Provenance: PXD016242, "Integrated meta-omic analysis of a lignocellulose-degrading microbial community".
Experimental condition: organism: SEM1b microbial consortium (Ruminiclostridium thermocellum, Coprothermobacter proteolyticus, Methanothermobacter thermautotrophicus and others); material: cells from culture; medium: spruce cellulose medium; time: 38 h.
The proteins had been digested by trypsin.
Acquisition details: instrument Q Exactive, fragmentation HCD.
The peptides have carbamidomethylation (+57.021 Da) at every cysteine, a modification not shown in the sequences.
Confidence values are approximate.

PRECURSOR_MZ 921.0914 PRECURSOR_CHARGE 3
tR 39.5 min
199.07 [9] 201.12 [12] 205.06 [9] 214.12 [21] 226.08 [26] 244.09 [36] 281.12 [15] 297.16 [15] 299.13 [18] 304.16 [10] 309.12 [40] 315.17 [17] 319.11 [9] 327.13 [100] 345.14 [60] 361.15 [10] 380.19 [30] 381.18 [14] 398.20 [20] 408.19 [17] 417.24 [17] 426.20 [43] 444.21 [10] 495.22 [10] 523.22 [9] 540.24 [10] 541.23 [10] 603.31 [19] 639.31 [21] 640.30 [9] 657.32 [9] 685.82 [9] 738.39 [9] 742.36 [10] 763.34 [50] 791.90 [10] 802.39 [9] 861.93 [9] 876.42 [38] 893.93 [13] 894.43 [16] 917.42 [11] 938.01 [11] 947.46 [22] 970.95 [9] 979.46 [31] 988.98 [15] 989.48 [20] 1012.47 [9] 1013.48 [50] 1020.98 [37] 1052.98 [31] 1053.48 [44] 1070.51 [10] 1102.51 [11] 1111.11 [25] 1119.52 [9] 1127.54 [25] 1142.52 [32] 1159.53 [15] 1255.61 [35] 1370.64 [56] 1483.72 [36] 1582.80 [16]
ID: ENTVNVM(+15.99)GNGM(+15.99)VIDIEHLCGEIER
Estimated probability: 99%
Could also be: none in contention
Elemental formula: C112H185N33O42S3 | Monoisotopic mass: 2760.2517 Da | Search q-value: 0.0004 | Protein: Adenylosuccinate synthetase (purA, L7VQU9) | Residues: 61-84 | Observed mass: 2760.252 Da | Residues the ladder does not order: E1-N2, G8-N9, G10-M11, G20-E21, E23-R24
Annotation:
327.13 b(3)-H2O
345.14 b(3)
1370.64 y(11)
1013.48 y(8)
763.34 y(6)
1053.48 y(18)²⁺ M+1
426.20 b(4)-H2O
876.42 y(7)
1020.98 y(18)-CH4SO²⁺
1483.72 y(12)
244.09 b(2)
1255.61 y(10)
1142.52 y(9)
1052.98 y(18)²⁺
979.46 y(17)²⁺
380.19 internal-IEH
226.08 b(2)-H2O
1127.54 y(20)-CH4SO²⁺
947.46 y(17)-CH4SO²⁺
214.12 internal-VN
639.31 b(6)-H2O
603.31 y(5)
417.24 y(3)
315.17 internal-NTV
1582.80 y(13)
894.43 y(15)²⁺ M+1
1159.53 y(20)²⁺
297.16 internal-NTV-H2O
893.93 y(15)²⁺
201.12 internal-TV
1102.51 y(19)²⁺
1070.51 y(19)-CH4SO²⁺
361.15 internal-NVM(+15.99)
495.22 internal-DIEH
742.36 y(12)²⁺
791.90 y(13)²⁺
540.24 b(5)-H2O
304.16 y(2)
541.23 b(5)-NH3
444.21 b(4)
640.30 b(6)-NH3
657.32 b(6)
685.82 y(11)²⁺
970.95 y(17)-NH3²⁺
205.06 internal-M(+15.99)G
861.93 y(15)-CH4SO²⁺
319.11 internal-M(+15.99)GN